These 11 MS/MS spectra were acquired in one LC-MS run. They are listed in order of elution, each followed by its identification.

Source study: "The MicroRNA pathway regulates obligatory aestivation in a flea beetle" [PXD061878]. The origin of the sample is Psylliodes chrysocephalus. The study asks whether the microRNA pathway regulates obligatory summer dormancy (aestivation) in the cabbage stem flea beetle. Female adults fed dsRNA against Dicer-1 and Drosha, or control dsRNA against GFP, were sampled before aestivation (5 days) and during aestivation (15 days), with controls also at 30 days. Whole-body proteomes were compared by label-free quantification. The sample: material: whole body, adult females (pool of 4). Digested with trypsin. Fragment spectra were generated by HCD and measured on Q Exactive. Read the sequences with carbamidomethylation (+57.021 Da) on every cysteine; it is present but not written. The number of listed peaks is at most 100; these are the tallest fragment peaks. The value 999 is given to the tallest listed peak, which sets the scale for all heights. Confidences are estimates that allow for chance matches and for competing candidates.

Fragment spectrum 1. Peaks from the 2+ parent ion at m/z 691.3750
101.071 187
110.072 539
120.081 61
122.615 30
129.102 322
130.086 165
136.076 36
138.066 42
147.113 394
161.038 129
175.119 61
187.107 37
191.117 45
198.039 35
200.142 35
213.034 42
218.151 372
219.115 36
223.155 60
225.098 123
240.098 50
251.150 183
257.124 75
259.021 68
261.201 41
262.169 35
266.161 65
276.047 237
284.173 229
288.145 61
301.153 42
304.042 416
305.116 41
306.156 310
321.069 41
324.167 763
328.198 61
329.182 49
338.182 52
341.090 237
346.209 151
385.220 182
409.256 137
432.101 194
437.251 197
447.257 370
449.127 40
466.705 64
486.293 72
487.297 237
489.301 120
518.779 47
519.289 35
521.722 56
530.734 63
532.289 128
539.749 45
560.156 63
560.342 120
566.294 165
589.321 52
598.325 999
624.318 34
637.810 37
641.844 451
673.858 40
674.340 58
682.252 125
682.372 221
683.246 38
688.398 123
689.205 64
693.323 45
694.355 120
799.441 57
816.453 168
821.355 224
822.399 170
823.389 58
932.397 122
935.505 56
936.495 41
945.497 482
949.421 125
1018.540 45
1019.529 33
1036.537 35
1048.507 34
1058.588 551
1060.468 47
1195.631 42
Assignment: VSHLEQQLTQAK
Posterior probability: 0.99
Also possible: none in contention
Annotation:
101.071,imm(Q)
110.072,imm(H)
129.102,y(1)-18
130.086,y(1)-17
147.113,y(1)
187.107,b(2)
200.142,y(2)-18
218.151,y(2)
223.155,int(HL-28)
225.098,int(SH)
251.150,int(HL)
257.124,int(QQ)
301.153,int(TQA)
306.156,b(3)-18
324.167,b(3)
328.198,y(3)-18
329.182,y(3)-17
338.182,int(SHL)
346.209,y(3)
409.256,a(4)
437.251,b(4)
447.257,y(4)
518.779,b(9)(2+)
560.342,y(5)
566.294,b(5)
589.321,y(10)-18(2+)
598.325,y(10)(2+)
641.844,y(11)(2+)
682.372,precursor-18(2+)
688.398,y(6)
694.355,b(6)
799.441,y(7)-17
816.453,y(7)
822.399,b(7)
935.505,b(8)
945.497,y(8)
1018.540,b(9)-18
1019.529,b(9)-17
1036.537,b(9)
1058.588,y(9)
1195.631,y(10)

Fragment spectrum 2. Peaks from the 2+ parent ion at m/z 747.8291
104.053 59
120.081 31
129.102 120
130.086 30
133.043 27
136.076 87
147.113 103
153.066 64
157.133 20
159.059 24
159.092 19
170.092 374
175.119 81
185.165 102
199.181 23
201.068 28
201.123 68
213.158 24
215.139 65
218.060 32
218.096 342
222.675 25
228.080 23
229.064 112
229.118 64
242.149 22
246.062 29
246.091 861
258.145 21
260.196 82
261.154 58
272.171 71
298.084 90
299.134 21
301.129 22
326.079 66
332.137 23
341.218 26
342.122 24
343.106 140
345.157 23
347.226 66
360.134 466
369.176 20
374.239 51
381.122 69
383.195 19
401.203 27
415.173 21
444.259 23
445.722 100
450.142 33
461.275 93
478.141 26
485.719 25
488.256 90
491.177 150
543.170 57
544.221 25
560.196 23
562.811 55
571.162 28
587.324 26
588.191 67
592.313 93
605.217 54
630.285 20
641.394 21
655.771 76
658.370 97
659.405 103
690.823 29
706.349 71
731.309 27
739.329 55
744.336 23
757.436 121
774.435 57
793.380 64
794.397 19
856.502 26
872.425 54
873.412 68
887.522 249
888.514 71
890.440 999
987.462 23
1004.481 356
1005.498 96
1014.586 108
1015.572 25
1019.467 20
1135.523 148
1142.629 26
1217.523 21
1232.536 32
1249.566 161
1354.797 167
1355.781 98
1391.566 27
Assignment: NMNMNPSNMNSLK
Posterior probability: 0.99
Also possible: none in contention
Annotation:
104.053,imm(M)
129.102,y(1)-18
130.086,y(1)-17
147.113,y(1)
201.123,int(SL)
218.096,a(2)
228.080,b(2)-18
229.064,b(2)-17
246.091,b(2)
260.196,y(2)
299.134,int(NPS)
332.137,a(3)
342.122,b(3)-18
343.106,b(3)-17
347.226,y(3)
360.134,b(3)
445.722,y(8)(2+)
461.275,y(4)
491.177,b(4)
544.221,int(PSNMN)
588.191,b(5)-17
592.313,y(5)
605.217,b(5)
706.349,y(6)
793.380,y(7)
872.425,y(8)-18
873.412,y(8)-17
890.440,y(8)
987.462,y(9)-17
1004.481,y(9)
1135.523,y(10)
1232.536,y(11)-17
1249.566,y(11)

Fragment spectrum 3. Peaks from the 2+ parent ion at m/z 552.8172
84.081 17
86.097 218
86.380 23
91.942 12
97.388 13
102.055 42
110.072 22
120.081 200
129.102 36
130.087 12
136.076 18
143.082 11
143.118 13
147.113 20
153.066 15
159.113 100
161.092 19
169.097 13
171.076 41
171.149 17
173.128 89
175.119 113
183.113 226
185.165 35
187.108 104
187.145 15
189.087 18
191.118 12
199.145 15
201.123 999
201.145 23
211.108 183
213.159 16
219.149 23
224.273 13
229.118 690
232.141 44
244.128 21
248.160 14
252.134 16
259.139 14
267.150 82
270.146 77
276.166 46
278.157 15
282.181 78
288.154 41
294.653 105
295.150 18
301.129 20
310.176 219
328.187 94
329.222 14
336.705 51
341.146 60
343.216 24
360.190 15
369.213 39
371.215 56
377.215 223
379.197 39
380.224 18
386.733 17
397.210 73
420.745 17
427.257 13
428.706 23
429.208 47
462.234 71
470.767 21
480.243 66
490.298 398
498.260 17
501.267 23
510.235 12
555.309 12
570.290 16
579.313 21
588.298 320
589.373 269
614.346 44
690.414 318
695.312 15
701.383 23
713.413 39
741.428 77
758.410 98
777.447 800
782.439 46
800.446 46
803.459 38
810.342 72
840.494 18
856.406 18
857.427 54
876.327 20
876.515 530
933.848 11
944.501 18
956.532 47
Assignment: EVVSTVLTTR
Posterior probability: 0.99
Also possible: none in contention
Annotation:
86.097,imm(L/I)
102.055,a(1)
159.113,int(VS-28)
161.092,int(ST-28)
169.097,int(VS-18)
171.076,int(ST-18)
171.149,int(VV-28)
175.119,y(1)
185.165,int(VL-28)
187.108,int(VS)
189.087,int(ST)
199.145,int(VV)
201.123,a(2)
211.108,b(2)-18
213.159,int(VL)
229.118,b(2)
259.139,y(2)-17
270.146,int(VST-18)
276.166,y(2)
288.154,int(VST)
310.176,b(3)-18
328.187,b(3)
336.705,y(6)-18(2+)
360.190,y(3)-17
377.215,y(3)
380.224,y(7)-18(2+)
397.210,b(4)-18
490.298,y(4)
498.260,b(5)-18
690.414,y(6)
777.447,y(7)
876.515,y(8)

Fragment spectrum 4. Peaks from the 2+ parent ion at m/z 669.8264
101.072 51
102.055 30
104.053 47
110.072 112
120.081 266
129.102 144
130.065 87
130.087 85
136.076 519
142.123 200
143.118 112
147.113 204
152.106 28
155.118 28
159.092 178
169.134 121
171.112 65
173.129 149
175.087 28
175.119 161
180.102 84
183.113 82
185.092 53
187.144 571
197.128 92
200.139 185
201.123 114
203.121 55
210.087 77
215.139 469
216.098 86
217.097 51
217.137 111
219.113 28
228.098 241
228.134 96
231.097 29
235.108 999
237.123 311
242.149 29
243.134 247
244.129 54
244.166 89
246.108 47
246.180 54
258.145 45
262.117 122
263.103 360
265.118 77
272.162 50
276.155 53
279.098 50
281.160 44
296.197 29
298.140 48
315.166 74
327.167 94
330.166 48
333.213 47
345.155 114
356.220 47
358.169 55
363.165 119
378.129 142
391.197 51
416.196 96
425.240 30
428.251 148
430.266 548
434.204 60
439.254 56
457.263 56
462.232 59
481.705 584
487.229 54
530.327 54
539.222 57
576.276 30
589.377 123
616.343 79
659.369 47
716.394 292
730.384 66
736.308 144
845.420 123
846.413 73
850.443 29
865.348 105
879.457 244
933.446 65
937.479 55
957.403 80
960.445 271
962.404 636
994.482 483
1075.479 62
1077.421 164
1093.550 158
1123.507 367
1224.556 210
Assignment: GSTVDYGEELIR
Posterior probability: 0.90
Also possible: none in contention
Annotation:
102.055,imm(E)
136.076,imm(Y)
175.119,y(1)
228.098,b(3)-18
246.108,b(3)
327.167,b(4)-18
530.327,y(4)
659.369,y(5)
716.394,y(6)
879.457,y(7)
994.482,y(8)
1093.550,y(9)
Likely also present: ITYDDNWPSVK/2 at m/z 669.32, with y(1) 147.113, b(2) 215.139, y(2) 246.180, y(3) 333.213, y(4) 430.266, y(5) 616.343, y(6) 730.384, y(8) 960.445, y(9) 1123.507, y(10) 1224.556

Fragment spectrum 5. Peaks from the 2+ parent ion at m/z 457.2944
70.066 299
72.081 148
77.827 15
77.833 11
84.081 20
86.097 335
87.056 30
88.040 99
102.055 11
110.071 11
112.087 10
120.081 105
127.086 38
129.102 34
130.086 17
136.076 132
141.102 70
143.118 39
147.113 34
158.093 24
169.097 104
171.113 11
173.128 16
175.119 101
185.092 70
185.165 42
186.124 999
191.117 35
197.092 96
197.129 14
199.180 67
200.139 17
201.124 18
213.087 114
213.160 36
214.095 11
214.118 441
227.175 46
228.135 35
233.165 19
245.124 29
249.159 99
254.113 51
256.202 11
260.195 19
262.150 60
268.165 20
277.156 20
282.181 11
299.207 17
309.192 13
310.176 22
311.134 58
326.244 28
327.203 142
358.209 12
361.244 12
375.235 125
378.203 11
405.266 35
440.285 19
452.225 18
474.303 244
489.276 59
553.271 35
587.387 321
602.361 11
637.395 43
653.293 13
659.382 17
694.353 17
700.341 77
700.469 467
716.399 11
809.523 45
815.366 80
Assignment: NVLLVISR
Posterior probability: 0.99
Also possible: none in contention
Annotation:
72.081,imm(V)
86.097,imm(L/I)
87.056,a(1)
112.087,imm(R-17)
158.093,y(1)-17
173.128,int(IS-28)
175.119,y(1)
185.165,int(VL-28)
186.124,a(2)
197.092,b(2)-17
199.180,int(LL-28)
201.124,int(IS)
213.160,int(VL)
214.118,b(2)
227.175,int(LL)
245.124,y(2)-17
262.150,y(2)
299.207,a(3)
309.192,b(3)-18
310.176,b(3)-17
326.244,int(VLL)
327.203,b(3)
358.209,y(3)-17
375.235,y(3)
440.285,b(4)
474.303,y(4)
587.387,y(5)
700.469,y(6)

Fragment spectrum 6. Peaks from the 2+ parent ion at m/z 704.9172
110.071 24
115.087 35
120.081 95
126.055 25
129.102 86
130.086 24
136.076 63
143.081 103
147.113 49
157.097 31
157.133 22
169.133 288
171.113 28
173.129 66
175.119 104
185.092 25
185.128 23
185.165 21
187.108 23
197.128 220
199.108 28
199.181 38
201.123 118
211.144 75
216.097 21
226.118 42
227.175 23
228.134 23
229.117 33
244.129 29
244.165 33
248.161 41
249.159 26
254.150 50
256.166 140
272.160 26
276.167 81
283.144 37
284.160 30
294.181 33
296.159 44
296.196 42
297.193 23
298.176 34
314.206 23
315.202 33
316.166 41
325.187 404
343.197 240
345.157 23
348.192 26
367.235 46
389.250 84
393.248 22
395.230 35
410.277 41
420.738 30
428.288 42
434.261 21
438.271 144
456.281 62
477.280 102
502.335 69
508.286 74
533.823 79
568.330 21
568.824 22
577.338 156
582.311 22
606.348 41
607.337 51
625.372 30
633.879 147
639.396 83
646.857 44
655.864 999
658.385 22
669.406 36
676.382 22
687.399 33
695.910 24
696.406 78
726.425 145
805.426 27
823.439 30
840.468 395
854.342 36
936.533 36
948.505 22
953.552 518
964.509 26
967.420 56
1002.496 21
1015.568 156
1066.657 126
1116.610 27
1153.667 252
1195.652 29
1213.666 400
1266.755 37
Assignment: AALSILNSHLLTR
Posterior probability: 0.99
Also possible: none in contention
Annotation:
110.071,imm(H)
115.087,a(2)
143.081,b(2)
157.133,int(AL-28)
173.129,int(LS-28)
175.119,y(1)
185.128,int(AL)
199.181,int(IL-28)
201.123,int(LS)
227.175,int(IL)
228.134,int(LN)
254.150,int(ALS-18)
256.166,b(3)
272.160,int(ALS)
276.167,y(2)
296.196,int(LSI-18)
314.206,int(LSI)
315.202,a(4)
325.187,b(4)-18
343.197,b(4)
389.250,y(3)
420.738,y(7)(2+)
428.288,a(5)
438.271,b(5)-18
456.281,b(5)
477.280,y(8)(2+)
502.335,y(4)
533.823,y(9)(2+)
568.330,y(10)-18(2+)
568.824,y(10)-17(2+)
577.338,y(10)(2+)
625.372,y(11)-17(2+)
633.879,y(11)(2+)
639.396,y(5)
695.910,precursor-18(2+)
696.406,precursor-17(2+)
726.425,y(6)
823.439,y(7)-17
840.468,y(7)
936.533,y(8)-17
953.552,y(8)
1153.667,y(10)
1266.755,y(11)

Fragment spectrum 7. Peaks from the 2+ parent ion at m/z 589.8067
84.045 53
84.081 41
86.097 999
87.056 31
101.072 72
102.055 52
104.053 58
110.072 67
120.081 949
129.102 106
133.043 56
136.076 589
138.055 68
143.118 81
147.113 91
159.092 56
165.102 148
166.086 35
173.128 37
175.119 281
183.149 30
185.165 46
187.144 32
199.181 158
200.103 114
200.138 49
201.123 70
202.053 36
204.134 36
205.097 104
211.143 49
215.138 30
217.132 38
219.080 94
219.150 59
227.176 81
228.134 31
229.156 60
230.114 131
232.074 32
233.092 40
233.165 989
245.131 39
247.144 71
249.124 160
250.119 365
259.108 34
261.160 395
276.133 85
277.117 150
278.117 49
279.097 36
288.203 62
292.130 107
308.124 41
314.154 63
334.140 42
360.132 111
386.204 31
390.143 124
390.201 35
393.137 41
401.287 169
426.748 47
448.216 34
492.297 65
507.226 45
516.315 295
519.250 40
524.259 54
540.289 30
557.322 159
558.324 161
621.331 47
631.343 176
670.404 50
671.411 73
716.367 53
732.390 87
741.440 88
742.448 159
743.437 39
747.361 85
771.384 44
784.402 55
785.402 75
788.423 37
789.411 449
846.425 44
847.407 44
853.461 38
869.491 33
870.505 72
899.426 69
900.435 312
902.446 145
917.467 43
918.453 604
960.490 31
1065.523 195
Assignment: IFEELTNANK
Posterior probability: 0.98
Also possible: none in contention
Annotation:
84.045,imm(E-18)
84.081,imm(K-17)
86.097,imm(L/I)
87.056,imm(N)
102.055,imm(E)
120.081,imm(F)
129.102,y(1)-18
147.113,y(1)
187.144,int(LT-28)
215.138,int(LT)
233.165,a(2)
249.124,int(FE-28)
259.108,int(FE-18)
261.160,b(2)
277.117,int(FE)
386.204,y(7)-18(2+)
390.201,b(3)
519.250,b(4)
524.259,y(9)-18(2+)
789.411,y(7)
847.407,b(7)
900.435,b(8)-18
918.453,b(8)
1065.523,y(9)
Likely also present: SGYQALPWVR/2 at m/z 588.81, with y(1) 175.119, b(3) 308.124, y(4) 557.322, y(5) 670.404, y(6) 741.440

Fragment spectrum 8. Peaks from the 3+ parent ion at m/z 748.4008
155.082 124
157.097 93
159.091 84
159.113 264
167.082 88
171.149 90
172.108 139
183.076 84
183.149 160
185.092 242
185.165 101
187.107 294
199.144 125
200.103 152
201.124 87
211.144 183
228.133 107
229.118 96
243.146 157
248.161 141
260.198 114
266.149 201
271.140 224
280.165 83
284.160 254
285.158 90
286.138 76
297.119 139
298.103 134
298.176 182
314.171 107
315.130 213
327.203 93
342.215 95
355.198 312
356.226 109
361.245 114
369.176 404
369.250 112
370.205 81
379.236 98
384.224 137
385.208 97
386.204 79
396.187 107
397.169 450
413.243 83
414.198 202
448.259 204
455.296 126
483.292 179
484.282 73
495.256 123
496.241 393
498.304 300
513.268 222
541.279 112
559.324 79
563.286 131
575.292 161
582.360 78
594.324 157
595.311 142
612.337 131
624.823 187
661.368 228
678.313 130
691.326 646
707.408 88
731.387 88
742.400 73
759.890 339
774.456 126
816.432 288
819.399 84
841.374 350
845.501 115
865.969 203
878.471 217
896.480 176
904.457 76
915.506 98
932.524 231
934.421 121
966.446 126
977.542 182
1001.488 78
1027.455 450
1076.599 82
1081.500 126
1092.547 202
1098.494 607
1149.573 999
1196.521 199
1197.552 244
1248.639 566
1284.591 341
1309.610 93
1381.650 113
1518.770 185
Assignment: QADVVVLGGGVVGCSALYHLTK
Posterior probability: 0.99
Also possible: none in contention
Annotation:
157.097,int(GV)
171.149,int(VV-28)
172.108,a(2)
183.076,b(2)-17
199.144,int(VV)
200.103,b(2)
228.133,int(LGG)
248.161,y(2)
271.140,int(GGGV)
285.158,int(LGGG)
286.138,int(ADV)
297.119,b(3)-18
298.103,b(3)-17
314.171,int(DVV)
315.130,b(3)
327.203,int(VLGG)
361.245,y(3)
369.250,int(VVLG)
385.208,int(ADVV)
386.204,a(4)
396.187,b(4)-18
397.169,b(4)-17
413.243,int(DVVV)
414.198,b(4)
495.256,b(5)-18
496.241,b(5)-17
498.304,y(4)
513.268,b(5)
575.292,y(10)(2+)
594.324,b(6)-18
595.311,b(6)-17
612.337,b(6)
624.823,y(11)(2+)
661.368,y(5)
707.408,b(7)-18
731.387,y(14)(2+)
742.400,precursor-18(3+)
759.890,y(15)(2+)
774.456,y(6)
816.432,y(16)(2+)
865.969,y(17)(2+)
878.471,b(10)-18
896.480,b(10)
915.506,y(18)(2+)
932.524,y(8)
977.542,b(11)-18
1076.599,b(12)-18
1092.547,y(9)
1149.573,y(10)
1248.639,y(11)
1518.770,y(15)

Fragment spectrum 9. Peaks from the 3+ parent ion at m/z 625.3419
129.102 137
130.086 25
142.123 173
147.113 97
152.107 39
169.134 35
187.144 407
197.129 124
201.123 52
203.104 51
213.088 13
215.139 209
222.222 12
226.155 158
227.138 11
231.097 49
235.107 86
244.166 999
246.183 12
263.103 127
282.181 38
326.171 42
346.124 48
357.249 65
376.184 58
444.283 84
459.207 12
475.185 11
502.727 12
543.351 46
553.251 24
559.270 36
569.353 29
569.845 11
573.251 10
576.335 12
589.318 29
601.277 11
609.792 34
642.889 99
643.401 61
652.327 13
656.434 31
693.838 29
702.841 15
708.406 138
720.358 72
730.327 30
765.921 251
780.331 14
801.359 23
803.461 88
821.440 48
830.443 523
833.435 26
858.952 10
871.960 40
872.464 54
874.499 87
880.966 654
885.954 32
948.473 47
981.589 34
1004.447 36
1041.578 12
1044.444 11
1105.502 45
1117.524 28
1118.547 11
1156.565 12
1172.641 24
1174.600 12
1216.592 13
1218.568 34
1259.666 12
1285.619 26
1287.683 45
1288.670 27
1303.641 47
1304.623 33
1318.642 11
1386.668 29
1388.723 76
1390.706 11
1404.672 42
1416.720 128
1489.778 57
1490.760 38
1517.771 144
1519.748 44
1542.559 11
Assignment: ITEDMFRPEVIVSLPK
Posterior probability: 0.99
Also possible: none in contention
Annotation:
129.102,y(1)-18
130.086,y(1)-17
147.113,y(1)
187.144,a(2)
197.129,b(2)-18
201.123,int(SL)
203.104,int(TE-28)
213.088,int(TE-18)
215.139,b(2)
226.155,y(2)-18
227.138,y(2)-17
231.097,int(TE)
244.166,y(2)
326.171,b(3)-18
346.124,int(TED)
357.249,y(3)
444.283,y(4)
459.207,b(4)
543.351,y(5)
569.353,y(10)(2+)
601.277,b(10)-17(2+)
609.792,b(10)(2+)
642.889,y(11)(2+)
656.434,y(6)
708.406,y(12)(2+)
765.921,y(13)(2+)
821.440,y(14)-18(2+)
830.443,y(14)(2+)
871.960,y(15)-18(2+)
872.464,y(15)-18(2+) isotope
880.966,y(15)(2+)
981.589,y(9)
1489.778,a(13)
1517.771,b(13)
Likely also present: DLKEDEAQDLMDDIVK/3 at m/z 626.30, with y(2) 246.183, y(5) 589.318, y(6) 720.358, b(6) 730.327, b(7) 801.359, y(8) 948.473, b(9) 1044.444

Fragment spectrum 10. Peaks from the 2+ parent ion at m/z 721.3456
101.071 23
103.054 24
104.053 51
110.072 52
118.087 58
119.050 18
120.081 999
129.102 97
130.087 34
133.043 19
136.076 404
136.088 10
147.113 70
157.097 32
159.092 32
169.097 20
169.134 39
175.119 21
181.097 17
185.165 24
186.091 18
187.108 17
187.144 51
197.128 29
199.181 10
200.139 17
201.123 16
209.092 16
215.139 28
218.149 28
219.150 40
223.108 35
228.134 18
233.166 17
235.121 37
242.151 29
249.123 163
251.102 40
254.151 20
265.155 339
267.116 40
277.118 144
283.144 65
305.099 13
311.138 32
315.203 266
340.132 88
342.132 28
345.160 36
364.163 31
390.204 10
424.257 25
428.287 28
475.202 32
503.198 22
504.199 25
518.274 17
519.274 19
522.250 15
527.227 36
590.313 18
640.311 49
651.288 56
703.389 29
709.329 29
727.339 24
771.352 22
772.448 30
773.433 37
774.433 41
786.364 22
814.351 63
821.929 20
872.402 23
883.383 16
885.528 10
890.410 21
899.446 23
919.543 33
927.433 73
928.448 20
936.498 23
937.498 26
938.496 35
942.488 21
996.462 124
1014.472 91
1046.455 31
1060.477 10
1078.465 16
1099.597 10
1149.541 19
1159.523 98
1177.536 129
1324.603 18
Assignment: GVMPHEYISYFV
Posterior probability: 0.99
Also possible: none in contention
Annotation:
104.053,imm(M)
110.072,imm(H)
118.087,y(1)
120.081,imm(F)
129.102,a(2)
136.076,imm(Y)
157.097,b(2)
201.123,int(IS)
223.108,int(SY-28)
235.121,int(PH)
251.102,int(SY)
265.155,y(2)
283.144,int(YF-28)
311.138,int(YF)
364.163,int(PHE)
522.250,b(5)
527.227,int(PHEY)
640.311,int(PHEYI)
651.288,b(6)
727.339,int(PHEYIS)
786.364,a(7)
814.351,b(7)
899.446,a(8)
927.433,b(8)
996.462,b(9)-18
1014.472,b(9)
1149.541,a(10)
1159.523,b(10)-18
1177.536,b(10)
1324.603,b(11)
Likely also present: FELQDDQGKDVICALIPAK/3 at m/z 720.71, with y(1) 147.113, y(2) 218.149, b(2) 277.118, y(3) 315.203, b(3) 390.204, y(4) 428.287, y(8) 885.528

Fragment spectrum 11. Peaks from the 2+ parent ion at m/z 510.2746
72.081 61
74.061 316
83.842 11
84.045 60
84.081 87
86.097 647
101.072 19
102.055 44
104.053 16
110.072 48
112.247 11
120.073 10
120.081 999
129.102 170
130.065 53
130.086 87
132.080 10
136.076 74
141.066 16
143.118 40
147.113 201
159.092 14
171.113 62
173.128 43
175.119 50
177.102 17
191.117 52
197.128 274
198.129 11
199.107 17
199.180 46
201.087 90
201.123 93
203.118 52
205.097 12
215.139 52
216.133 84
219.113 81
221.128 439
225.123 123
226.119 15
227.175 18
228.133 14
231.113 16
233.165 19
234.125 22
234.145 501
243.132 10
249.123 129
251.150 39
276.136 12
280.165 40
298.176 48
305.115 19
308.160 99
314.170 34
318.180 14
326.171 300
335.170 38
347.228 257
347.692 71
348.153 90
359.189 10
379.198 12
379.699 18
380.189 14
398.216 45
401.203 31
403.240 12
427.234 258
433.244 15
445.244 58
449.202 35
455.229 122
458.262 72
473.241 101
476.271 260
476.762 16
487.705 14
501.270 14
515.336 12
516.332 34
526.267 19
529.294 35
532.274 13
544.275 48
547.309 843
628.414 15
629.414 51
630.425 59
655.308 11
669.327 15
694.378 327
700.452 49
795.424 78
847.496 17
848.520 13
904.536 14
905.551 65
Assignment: [Gln->pyro-Glu]-QLTFAEISK
Posterior probability: 0.99
Also possible: none in contention
Annotation:
74.061,imm(T)
84.045,a(1)
84.081,imm(K-17)
86.097,imm(L/I)
101.072,imm(Q)
102.055,imm(E)
120.081,imm(F)
129.102,y(1)-18
130.086,y(1)-17
147.113,y(1)
173.128,int(IS-28)
191.117,int(FA-28)
197.128,a(2)
201.087,int(AE)
201.123,int(IS)
215.139,int(LT)
216.133,y(2)-18
219.113,int(FA)
221.128,int(TF-28)
225.123,b(2)
231.113,int(TF-18)
234.145,y(2)
243.132,int(EI)
249.123,int(TF)
298.176,a(3)
308.160,b(3)-18
314.170,int(AEI)
326.171,b(3)
347.228,y(3)
347.692,y(6)(2+)
348.153,int(FAE)
398.216,y(7)(2+)
401.203,int(AEIS)
433.244,int(LTFA)
445.244,a(4)
449.202,int(TFAE)
455.229,b(4)-18
458.262,y(4)-18
473.241,b(4)
476.271,y(4)
501.270,precursor-18(2+)
526.267,b(5)-18
529.294,y(5)-18
544.275,b(5)
547.309,y(5)
655.308,b(6)-18
694.378,y(6)
795.424,y(7)